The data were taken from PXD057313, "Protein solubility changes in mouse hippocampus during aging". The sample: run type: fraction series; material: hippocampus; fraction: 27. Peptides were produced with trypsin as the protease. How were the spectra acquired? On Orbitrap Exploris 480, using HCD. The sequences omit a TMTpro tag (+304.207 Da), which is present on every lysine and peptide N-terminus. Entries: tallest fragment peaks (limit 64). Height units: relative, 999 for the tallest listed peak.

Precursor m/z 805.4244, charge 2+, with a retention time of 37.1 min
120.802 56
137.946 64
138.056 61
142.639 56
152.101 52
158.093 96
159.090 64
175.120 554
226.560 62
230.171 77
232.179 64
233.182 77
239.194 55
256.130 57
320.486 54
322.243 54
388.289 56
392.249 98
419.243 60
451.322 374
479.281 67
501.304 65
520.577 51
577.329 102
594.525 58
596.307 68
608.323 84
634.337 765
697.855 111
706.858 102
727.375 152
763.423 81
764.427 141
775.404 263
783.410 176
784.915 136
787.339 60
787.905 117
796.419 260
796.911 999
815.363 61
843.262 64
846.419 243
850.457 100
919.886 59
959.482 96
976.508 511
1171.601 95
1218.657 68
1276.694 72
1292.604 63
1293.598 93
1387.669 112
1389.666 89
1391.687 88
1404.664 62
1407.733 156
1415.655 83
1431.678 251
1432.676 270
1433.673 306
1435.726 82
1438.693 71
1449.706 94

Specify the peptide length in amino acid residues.
It contains 11 residues.

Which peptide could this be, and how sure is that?
1) SSERPDTNLMR (confident)

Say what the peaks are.
158.093 y1-NH3, 175.120 y1, 392.249 b1, 419.243 y3, 479.281 b2, 596.307 b8++, 608.323 b3, 634.337 y5, 764.427 b4, 796.419 prec-H2O++, 796.911 prec-NH3++, 846.419 y7, 959.482 b6-NH3, 976.508 b6, 1407.733 a10, 1435.726 b10

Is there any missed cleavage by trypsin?
None present.

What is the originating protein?
Regulating synaptic membrane exocytosis 2 (Rims2, D9HP81), residues 1097 to 1107.